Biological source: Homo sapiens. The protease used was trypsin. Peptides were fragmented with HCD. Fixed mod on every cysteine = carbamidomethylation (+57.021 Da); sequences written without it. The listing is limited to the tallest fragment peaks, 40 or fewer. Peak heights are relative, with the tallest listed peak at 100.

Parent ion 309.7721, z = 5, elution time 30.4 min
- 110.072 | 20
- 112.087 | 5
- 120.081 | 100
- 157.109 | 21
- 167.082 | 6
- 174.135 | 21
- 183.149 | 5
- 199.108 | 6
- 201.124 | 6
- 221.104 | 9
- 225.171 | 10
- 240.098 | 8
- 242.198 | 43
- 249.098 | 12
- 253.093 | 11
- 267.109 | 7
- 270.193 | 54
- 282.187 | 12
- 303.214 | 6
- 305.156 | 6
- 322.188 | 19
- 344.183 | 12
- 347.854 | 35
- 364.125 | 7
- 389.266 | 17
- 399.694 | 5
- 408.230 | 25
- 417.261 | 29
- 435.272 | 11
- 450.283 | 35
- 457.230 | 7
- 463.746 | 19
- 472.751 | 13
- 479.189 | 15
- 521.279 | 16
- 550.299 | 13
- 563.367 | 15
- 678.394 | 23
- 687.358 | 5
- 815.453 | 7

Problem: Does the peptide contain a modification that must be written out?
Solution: The answer is no.

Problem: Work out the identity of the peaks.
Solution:
ion	m/z
y2+	303.214
y3+	450.283
y4+	563.367
y4++	282.187
y5+	678.394
y6+	815.453
y6++	408.230
y7++	472.751
y8++	521.279
y8+++	347.854
b2+	270.193
b3+	417.261
y7-H2O++	463.746
a2+	242.198
a3+	389.266
internal EH-H2O	249.098
internal HD	253.093
internal EH	267.109
internal PEHD	479.189
H immonium	110.072
R-NH3 immonium	112.087
F immonium	120.081

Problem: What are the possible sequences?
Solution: RIFSPEHDIFRK
Match probability: 0.99